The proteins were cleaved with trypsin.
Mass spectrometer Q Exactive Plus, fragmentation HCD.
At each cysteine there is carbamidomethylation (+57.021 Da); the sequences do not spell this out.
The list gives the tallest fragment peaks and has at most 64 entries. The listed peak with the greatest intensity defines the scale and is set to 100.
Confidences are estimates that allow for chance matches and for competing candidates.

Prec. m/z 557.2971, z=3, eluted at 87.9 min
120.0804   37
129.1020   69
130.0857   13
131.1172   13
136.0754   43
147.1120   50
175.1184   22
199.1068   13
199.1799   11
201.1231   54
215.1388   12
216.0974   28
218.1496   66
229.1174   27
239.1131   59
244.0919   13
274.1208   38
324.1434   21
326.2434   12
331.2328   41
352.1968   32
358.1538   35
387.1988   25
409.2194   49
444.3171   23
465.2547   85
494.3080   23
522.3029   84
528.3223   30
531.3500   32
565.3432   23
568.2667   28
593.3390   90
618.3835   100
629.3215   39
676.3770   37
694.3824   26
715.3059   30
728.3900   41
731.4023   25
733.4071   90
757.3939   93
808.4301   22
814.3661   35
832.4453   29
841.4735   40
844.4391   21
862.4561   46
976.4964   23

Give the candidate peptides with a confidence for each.
THLGLATNEDSSLLAK (confidence 99%)

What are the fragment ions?
y1 = 147.1120, y2 = 218.1496, y3 = 331.2328, y4 = 444.3171, y5 = 531.3500, y6 = 618.3835, y7 = 733.4071, y8 = 862.4561, y9 = 976.4964, b2 = 239.1131, b3 = 352.1968, b4 = 409.2194, b5 = 522.3029, b6 = 593.3390, b7 = 694.3824, b8 = 808.4301, y1-H2O = 129.1020, y1-NH3 = 130.0857, y2-NH3 = 201.1231, y8-H2O = 844.4391, b7-H2O = 676.3770, a5 = 494.3080, a6 = 565.3432, internal TN = 216.0974, internal NE = 244.0919